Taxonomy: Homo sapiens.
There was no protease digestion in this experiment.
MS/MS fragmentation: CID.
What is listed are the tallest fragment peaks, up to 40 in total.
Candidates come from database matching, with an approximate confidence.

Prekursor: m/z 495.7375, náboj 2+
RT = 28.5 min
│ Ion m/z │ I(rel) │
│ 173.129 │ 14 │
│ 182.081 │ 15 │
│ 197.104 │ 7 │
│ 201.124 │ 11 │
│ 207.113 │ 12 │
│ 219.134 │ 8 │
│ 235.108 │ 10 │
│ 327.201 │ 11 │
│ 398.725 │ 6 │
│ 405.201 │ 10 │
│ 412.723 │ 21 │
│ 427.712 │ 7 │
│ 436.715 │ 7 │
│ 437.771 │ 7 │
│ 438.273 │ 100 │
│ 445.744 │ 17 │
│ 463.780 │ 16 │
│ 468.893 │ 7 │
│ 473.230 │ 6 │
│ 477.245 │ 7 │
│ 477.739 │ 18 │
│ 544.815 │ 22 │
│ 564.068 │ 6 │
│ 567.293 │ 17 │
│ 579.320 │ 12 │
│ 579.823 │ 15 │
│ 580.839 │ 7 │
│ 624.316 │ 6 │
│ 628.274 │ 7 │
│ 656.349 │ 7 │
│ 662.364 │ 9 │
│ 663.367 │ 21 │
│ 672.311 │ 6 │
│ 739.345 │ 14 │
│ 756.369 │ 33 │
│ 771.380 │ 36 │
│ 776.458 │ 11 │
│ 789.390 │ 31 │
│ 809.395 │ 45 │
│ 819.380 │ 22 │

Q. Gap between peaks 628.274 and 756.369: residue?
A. They sit 128.095 apart, and that matches lysine (K) (residue mass 128.095).

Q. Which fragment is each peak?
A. 182.08 = y1 | 628.27 = y6 | 756.37 = y7 | 235.11 = b2 | 567.29 = b5 | 624.32 = b6 | 809.40 = b8 | 405.20 = b8 2+ | 739.35 = y7-NH3 | 207.11 = a2

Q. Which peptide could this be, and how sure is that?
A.
1) YAKGFGGQY - almost certain

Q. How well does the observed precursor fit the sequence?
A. -0.2 ppm, based on a calculated m/z of 495.7376.